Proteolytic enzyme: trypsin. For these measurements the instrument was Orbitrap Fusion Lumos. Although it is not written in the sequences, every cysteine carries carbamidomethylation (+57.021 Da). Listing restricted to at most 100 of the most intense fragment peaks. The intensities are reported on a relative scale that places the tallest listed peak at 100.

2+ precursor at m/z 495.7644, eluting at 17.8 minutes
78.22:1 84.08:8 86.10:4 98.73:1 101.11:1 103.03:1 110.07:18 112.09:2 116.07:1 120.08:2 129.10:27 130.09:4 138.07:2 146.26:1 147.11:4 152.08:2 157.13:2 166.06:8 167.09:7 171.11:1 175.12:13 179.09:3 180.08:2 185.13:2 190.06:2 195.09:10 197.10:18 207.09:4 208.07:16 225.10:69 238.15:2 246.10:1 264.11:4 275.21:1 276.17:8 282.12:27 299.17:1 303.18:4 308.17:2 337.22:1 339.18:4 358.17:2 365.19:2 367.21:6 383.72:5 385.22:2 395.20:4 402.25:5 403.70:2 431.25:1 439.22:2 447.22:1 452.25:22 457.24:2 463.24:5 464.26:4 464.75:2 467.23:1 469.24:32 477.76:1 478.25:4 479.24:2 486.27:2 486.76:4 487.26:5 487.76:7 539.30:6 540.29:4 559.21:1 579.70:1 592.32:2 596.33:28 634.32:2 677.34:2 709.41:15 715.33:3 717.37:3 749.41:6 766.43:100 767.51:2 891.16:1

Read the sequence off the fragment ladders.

Precursor at m/z 495.7644 and 2+, hence neutral mass 989.514 Da.

The y series goes from the C-terminus, and its starting value is water plus a proton (19.018):
y1 175.12: +156.10 = R
y2 303.18: +128.06 = Q
y3 402.25: +99.07 = V
y4 539.30: +137.05 = H
y5 596.33: +57.03 = G
y6 709.41: +113.08 = L/I
y7 766.43: +57.02 = G
Difference between MH+ and the last y ion: 224.09 = a gap that fits H + S (order open)

b series, N-terminal residue first, counted from a proton (1.007):
b2 225.10: +224.09 = a gap that fits H + S (order open)
b3 282.12: +57.02 = G
b4 395.20: +113.08 = L/I

The steps fix {224.09}GLGHVQR, where a mass stands for residues that they leave open. L is written for L/I.

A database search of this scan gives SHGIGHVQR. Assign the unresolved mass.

SH weighs 224.091, for the gap of 224.09.
Peptide mass: 989.516 Da (calculated).

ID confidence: secure
Ions assigned:
  766.43 y7
  225.10 b2
  596.33 y5
  282.12 b3
  452.25 y8^2
  110.07 immonium H
  197.10 a2
  709.41 y6
  175.12 y1
  195.09 internal HG
  167.09 internal HG-CO
  749.41 y7-NH3
  367.21 a4
  539.30 y4
  383.72 y7^2
  487.26 precursor-NH3^2
  402.25 y3
  86.10 immonium L/I
  486.76 precursor-H2O^2
  303.18 y2
  264.11 b3-H2O
  207.09 b2-H2O
  395.20 b4
  365.19 internal HVQ
  308.17 internal HGI
  385.22 y3-NH3
  112.09 immonium R-NH3
  171.11 internal GI